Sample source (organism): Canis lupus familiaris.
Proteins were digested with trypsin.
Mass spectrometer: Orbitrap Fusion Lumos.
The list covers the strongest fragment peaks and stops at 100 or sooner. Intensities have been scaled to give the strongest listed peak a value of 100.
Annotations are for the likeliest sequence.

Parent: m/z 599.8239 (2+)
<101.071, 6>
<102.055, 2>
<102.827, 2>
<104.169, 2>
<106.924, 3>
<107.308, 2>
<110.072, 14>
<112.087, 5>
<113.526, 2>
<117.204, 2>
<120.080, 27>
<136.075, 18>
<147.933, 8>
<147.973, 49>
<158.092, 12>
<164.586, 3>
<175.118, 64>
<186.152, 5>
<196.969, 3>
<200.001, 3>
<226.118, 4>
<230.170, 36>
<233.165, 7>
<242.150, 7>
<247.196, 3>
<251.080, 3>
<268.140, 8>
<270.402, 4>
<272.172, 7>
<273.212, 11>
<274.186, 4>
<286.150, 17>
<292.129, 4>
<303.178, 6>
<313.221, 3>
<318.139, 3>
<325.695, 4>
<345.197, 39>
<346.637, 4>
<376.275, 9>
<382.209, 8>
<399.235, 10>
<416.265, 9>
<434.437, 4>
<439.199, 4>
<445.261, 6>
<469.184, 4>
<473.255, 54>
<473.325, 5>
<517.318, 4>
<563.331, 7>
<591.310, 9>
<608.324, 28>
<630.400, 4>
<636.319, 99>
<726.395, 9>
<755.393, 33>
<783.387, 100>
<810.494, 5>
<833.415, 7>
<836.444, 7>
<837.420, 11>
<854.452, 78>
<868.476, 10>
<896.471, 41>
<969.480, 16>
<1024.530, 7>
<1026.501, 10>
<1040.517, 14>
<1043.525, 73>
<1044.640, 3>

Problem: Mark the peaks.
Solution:
* 101.071 = Imm-Q
* 112.087 = Imm-R-17
* 120.080 = Imm-F
* 136.075 = Imm-Y
* 158.092 = y1-17
* 175.118 = y1
* 230.170 = cleaved tag
* 242.150 = internal-LQ
* 286.150 = y2-17
* 292.129 = internal-QY
* 303.178 = y2
* 345.197 = b1
* 399.235 = y3-17
* 416.265 = y3
* 439.199 = internal-QYF
* 445.261 = a2
* 473.255 = b2
* 563.331 = y4
* 591.310 = prec-17^2
* 608.324 = a3
* 636.319 = b3
* 726.395 = y5
* 755.393 = a4
* 783.387 = b4
* 837.420 = y6-17
* 854.452 = y6
* 868.476 = a5
* 896.471 = b5
* 1024.530 = b6

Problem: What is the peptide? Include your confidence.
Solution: (tmt)-DQYFLQR - 99%

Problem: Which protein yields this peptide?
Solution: non-specific serine/threonine protein kinase (STK10, A0A8C0PY59), residues 763 to 769.

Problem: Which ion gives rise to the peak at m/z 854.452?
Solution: Ion y6 is the peak at m/z 854.452: the last 6 residues (QYFLQR), charge 1+.

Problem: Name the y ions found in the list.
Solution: y1, y2, y3, y4, y5 and y6.